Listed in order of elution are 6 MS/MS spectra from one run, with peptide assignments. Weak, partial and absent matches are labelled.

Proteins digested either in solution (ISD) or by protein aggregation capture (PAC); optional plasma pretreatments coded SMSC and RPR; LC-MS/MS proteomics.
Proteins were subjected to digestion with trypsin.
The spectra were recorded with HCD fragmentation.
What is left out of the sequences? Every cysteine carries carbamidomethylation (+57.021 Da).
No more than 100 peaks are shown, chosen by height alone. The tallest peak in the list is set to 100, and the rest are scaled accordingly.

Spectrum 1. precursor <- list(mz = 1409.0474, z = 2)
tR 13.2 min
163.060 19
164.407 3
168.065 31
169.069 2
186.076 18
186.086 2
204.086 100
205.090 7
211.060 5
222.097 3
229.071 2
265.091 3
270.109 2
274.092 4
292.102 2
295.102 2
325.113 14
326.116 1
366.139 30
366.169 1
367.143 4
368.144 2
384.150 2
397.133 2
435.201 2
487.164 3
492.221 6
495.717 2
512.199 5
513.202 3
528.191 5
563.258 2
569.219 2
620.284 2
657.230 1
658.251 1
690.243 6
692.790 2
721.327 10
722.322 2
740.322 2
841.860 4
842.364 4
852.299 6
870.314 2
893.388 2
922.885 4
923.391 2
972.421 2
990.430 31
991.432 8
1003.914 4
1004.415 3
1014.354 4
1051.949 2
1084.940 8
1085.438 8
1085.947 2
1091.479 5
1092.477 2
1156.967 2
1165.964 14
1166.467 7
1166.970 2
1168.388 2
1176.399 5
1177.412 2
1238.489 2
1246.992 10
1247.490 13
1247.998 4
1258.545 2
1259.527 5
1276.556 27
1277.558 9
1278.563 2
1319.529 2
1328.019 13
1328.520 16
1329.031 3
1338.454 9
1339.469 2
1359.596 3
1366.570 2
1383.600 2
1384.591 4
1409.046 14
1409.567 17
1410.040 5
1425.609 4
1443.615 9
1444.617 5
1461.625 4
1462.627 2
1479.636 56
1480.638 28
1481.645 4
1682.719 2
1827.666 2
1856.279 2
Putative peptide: NATPGDTGAGCQK plus an N-glycan near 1541 Da; its composition is open
Match probability: 0.90
Measured neutral mass: 2816.080 Da
Peak identities:
168.065	HexNAc-2H2O
169.069	HexNAc-2H2O M+1
186.076	HexNAc-H2O
186.086	b2
204.086	HexNAc
205.090	HexNAc M+1
270.109	b3-NH3
366.139	HexHexNAc
367.143	HexHexNAc M+1
368.144	HexHexNAc M+2
435.201	y3
492.221	y4
495.717	y10²⁺
528.191	Hex2HexNAc
563.258	y5
620.284	y6
721.327	y7
740.322	Y1²⁺
841.860	Y2²⁺
842.364	Y2²⁺ M+1
893.388	y9
922.885	Y3²⁺
923.391	Y3²⁺ M+1
972.421	y10-H2O
990.430	y10
991.432	y10 M+1
1003.914	Y4²⁺
1004.415	Y4²⁺ M+1
1084.940	Y5²⁺
1085.438	Y5²⁺ M+1
1085.947	Y5²⁺ M+2
1091.479	y11
1092.477	y11 M+1
1276.556	Y0
1277.558	Y0 M+1
1278.563	Y0 M+2
1409.046	p²⁺
1479.636	Y1
1480.638	Y1 M+1
1481.645	Y1 M+2
1682.719	Y2

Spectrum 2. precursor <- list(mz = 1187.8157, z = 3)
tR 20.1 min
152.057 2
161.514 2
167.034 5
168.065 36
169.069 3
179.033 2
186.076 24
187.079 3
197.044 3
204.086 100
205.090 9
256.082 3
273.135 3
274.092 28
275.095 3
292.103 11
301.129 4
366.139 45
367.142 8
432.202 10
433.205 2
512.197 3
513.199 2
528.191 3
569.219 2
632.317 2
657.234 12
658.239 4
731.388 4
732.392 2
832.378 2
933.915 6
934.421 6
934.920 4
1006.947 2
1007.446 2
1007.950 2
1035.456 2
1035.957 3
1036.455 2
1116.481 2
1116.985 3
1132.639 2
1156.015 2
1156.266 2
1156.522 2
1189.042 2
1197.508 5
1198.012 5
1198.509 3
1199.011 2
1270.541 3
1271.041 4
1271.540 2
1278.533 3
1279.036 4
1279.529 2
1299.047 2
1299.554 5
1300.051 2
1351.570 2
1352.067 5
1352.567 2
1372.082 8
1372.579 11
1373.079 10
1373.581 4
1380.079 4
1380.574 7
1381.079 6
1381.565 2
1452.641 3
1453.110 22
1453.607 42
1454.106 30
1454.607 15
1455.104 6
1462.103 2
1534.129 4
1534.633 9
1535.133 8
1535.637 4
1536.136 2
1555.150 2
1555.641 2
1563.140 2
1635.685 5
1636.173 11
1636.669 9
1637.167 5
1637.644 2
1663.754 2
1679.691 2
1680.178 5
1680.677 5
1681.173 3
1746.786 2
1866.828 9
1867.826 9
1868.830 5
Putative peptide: HYTN[Glycan:HexNAc4Hex4Fuc1NeuAc1]SSQDVTVPCR
Match probability: 0.90
Modifications: an N-glycan of composition HexNAc4Hex4Fuc1NeuAc1 on N4
Measured neutral mass: 3560.425 Da
Peak identities:
168.065	HexNAc-2H2O
169.069	HexNAc-2H2O M+1
186.076	HexNAc-H2O
187.079	HexNAc-H2O M+1
204.086	HexNAc
205.090	HexNAc M+1
273.135	a2
274.092	NeuAc-H2O
275.095	NeuAc-H2O M+1
292.103	NeuAc
301.129	b2
366.139	HexHexNAc
367.142	HexHexNAc M+1
432.202	y3
433.205	y3 M+1
512.197	HexHexNAcFuc
513.199	HexHexNAcFuc M+1
528.191	Hex2HexNAc
632.317	y5
657.234	HexHexNAcNeuAc
658.239	HexHexNAcNeuAc M+1
731.388	y6
732.392	y6 M+1
832.378	Y0²⁺
933.915	Y1²⁺
934.421	Y1²⁺ M+1
934.920	Y1²⁺ M+2
1006.947	Y1+Fuc²⁺
1007.446	Y1+Fuc²⁺ M+1
1007.950	Y1+Fuc²⁺ M+2
1035.456	Y2²⁺
1035.957	Y2²⁺ M+1
1036.455	Y2²⁺ M+2
1197.508	Y4²⁺
1198.012	Y4²⁺ M+1
1198.509	Y4²⁺ M+2
1199.011	Y4²⁺ M+3
1278.533	Y5²⁺
1279.036	Y5²⁺ M+1
1279.529	Y5²⁺ M+2
1663.754	Y0
1866.828	Y1
1867.826	Y1 M+1
1868.830	Y1 M+2

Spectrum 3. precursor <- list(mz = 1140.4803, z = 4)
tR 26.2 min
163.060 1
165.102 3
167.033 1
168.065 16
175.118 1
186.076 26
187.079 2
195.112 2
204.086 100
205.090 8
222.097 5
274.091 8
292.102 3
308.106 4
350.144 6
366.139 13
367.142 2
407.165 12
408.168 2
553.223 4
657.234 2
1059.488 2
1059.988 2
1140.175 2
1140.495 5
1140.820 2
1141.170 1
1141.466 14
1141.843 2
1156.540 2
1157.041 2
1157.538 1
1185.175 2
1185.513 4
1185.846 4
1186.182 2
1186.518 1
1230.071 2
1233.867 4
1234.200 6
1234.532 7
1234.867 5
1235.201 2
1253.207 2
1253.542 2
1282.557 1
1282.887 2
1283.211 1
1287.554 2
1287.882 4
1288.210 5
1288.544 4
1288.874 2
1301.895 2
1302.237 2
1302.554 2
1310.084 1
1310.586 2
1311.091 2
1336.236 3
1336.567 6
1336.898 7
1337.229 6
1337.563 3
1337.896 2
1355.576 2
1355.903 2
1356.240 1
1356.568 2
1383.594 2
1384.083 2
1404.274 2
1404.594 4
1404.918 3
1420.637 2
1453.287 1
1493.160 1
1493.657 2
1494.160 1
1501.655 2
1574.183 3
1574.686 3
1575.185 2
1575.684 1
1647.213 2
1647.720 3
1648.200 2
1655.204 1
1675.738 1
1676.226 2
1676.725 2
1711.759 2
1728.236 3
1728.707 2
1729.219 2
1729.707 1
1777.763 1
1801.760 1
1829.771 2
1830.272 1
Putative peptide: no confident match
Measured neutral mass: 4557.892 Da

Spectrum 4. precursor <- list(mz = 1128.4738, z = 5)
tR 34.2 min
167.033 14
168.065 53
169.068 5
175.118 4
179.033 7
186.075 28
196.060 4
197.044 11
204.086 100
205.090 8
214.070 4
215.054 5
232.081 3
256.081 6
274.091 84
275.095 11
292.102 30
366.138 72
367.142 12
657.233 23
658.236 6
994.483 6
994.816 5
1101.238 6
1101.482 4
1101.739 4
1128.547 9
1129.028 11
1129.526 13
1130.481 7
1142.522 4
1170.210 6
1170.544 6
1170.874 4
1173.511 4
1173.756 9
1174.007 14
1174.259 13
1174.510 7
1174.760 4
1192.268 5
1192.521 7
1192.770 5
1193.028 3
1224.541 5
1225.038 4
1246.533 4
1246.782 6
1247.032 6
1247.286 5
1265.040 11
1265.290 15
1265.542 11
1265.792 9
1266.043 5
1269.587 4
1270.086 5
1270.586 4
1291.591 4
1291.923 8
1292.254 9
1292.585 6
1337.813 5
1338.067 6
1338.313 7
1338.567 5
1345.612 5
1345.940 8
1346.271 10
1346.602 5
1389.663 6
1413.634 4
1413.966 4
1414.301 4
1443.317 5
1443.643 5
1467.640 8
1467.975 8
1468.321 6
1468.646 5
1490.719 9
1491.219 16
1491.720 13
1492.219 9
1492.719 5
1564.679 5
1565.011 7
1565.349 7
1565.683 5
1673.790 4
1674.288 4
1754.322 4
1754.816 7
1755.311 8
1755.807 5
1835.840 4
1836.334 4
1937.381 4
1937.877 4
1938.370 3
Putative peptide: no reliable match
Measured neutral mass: 5637.333 Da

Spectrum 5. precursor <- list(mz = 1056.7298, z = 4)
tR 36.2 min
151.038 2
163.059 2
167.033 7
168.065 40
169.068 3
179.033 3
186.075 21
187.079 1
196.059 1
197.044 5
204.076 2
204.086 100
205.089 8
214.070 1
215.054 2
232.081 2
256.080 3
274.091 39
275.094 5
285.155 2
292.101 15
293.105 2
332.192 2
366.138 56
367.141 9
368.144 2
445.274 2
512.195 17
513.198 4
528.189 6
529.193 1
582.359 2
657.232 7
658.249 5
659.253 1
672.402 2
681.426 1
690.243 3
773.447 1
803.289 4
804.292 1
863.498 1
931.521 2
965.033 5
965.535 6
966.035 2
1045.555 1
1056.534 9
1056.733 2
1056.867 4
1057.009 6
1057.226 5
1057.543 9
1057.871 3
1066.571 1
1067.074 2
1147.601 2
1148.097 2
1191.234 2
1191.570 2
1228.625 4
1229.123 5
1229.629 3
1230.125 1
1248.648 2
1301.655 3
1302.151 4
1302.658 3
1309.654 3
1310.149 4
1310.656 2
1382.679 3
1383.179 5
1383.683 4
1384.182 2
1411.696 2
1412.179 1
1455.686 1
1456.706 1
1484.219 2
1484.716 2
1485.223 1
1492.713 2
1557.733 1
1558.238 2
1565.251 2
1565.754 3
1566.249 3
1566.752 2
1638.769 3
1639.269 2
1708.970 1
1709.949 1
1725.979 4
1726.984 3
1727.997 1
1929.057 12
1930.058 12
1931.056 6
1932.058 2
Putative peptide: GLNIALVNGTTGAVLGQK with an N-glycan of about 2497 Da, composition not settled, taking the precursor as the M+1 isotope peak
Match probability: 0.90
Measured neutral mass: 4222.890 Da
Peak identities:
168.065	HexNAc-2H2O
169.068	HexNAc-2H2O M+1
186.075	HexNAc-H2O
187.079	HexNAc-H2O M+1
204.086	HexNAc
205.089	HexNAc M+1
274.091	NeuAc-H2O
275.094	NeuAc-H2O M+1
285.155	b3
292.101	NeuAc
293.105	NeuAc M+1
332.192	y3
366.138	HexHexNAc
367.141	HexHexNAc M+1
368.144	HexHexNAc M+2
445.274	y4
512.195	HexHexNAcFuc
513.198	HexHexNAcFuc M+1
528.189	Hex2HexNAc
529.193	Hex2HexNAc M+1
582.359	b6
657.232	HexHexNAcNeuAc
672.402	y7
681.426	b7
773.447	y8
863.498	Y0²⁺
931.521	y10
965.033	Y1²⁺
965.535	Y1²⁺ M+1
966.035	Y1²⁺ M+2
1045.555	y11
1066.571	Y2²⁺
1067.074	Y2²⁺ M+1
1147.601	Y3²⁺
1148.097	Y3²⁺ M+1
1228.625	Y4²⁺
1229.123	Y4²⁺ M+1
1229.629	Y4²⁺ M+2
1230.125	Y4²⁺ M+3
1309.654	Y5²⁺
1310.149	Y5²⁺ M+1
1310.656	Y5²⁺ M+2
1725.979	Y0
1726.984	Y0 M+1
1727.997	Y0 M+2
1929.057	Y1
1930.058	Y1 M+1
1931.056	Y1 M+2
1932.058	Y1 M+3

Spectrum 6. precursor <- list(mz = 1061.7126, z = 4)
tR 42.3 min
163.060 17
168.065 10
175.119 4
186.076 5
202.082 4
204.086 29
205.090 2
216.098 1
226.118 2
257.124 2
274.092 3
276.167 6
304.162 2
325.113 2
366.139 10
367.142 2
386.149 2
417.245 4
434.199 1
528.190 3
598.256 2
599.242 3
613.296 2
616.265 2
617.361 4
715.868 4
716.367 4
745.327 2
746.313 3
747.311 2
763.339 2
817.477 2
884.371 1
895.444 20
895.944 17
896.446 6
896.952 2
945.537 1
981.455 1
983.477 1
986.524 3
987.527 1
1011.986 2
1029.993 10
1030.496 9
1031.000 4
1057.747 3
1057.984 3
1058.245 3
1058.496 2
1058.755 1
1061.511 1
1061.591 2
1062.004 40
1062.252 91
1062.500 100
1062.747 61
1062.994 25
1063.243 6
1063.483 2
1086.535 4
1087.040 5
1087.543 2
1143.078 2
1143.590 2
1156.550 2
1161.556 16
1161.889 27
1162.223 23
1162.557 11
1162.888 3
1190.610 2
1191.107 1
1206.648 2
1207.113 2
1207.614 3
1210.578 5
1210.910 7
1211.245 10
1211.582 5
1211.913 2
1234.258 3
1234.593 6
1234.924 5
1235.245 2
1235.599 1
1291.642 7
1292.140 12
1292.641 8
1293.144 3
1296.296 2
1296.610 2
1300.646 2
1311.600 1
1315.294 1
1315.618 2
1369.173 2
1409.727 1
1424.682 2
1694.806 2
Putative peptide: DLNGNVFQDAVFN[Glycan:HexNAc2Hex9]QTVTVIER
Match probability: 0.90
Modifications: an N-glycan of composition HexNAc2Hex9 on N13
Measured neutral mass: 4242.821 Da
Peak identities:
168.065	HexNAc-2H2O
175.119	y1
186.076	HexNAc-H2O
204.086	HexNAc
205.090	HexNAc M+1
304.162	y2
366.139	HexHexNAc
367.142	HexHexNAc M+1
417.245	y3
528.190	Hex2HexNAc
613.296	b6
617.361	y5
817.477	y7
945.537	y8
1206.648	y10
1291.642	Y1²⁺
1292.140	Y1²⁺ M+1
1292.641	Y1²⁺ M+2
1293.144	Y1²⁺ M+3